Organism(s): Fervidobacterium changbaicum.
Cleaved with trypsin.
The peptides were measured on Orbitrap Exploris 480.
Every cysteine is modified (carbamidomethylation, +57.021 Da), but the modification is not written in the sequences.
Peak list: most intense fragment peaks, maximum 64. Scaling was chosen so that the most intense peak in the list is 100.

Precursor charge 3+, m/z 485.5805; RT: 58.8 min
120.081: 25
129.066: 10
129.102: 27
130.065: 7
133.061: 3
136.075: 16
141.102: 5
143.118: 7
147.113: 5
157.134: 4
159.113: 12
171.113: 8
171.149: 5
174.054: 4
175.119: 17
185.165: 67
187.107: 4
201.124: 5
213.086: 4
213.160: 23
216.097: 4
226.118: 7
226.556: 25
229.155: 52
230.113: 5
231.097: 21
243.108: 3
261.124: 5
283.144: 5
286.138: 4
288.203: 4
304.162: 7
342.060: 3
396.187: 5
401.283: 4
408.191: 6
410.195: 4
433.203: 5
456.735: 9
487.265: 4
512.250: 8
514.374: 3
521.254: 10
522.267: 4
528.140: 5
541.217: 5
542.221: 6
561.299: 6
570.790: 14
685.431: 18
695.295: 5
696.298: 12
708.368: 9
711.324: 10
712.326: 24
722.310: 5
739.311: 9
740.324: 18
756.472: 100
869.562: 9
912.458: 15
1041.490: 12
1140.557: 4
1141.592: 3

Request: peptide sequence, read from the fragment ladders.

The neutral mass is 1453.720 Da for the 3+ precursor at m/z 485.5805.

y series, C-terminal residue first, counted from water plus a proton (19.018):
y1 175.119: +156.101 = R
y2 304.162: +129.043 = E
y3 433.203: +129.041 = E
y4 561.299: +128.096 = K
y5 708.368: +147.069 = F
y7 912.458: +204.090 = possibly F + G (order not shown)
y8 1041.490: +129.032 = E
y9 1140.557: +99.067 = V
Whole peptide (MH+) minus the last y ion: 314.17 = possibly K + W (order not shown)

The b ladder begins at 1.007 (a proton) and is read from the N-terminus:
b 129.066: +128.059 = possibly Q, or A + G (order not shown)
b 216.097: +87.031 = S

From b 216.097, y 1140.557 and the neutral mass: 99.08 = V

From these steps alone: (128.059 Da)SVVE(204.090 Da)FKEER.

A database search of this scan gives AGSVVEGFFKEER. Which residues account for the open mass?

128.059: AG, 128.059 by calculation
204.090: GF, 204.090 by calculation
Its calculated mass is 1453.720 Da, and the precursor gives 1453.720.

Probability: 99%
Assignments: Imm-F (120.08) | b2+ (129.07) | y1+ (175.12) | b3+ (216.10) | internal VEG (286.14) | y2+ (304.16) | y3+ (433.20) | y7++ (456.74) | y8-H2O++ (512.25) | y8++ (521.25) | y4+ (561.30) | y9++ (570.79) | y5+ (708.37) | y7+ (912.46) | y8+ (1041.49) | y9+ (1140.56)
Probable co-eluting peptide: VIAGNIILR (2+, m/z 484.82): b2+ (213.16) | y2+ (288.20) | y4+ (514.37) | y6+ (685.43) | y7+ (756.47) | y8+ (869.56)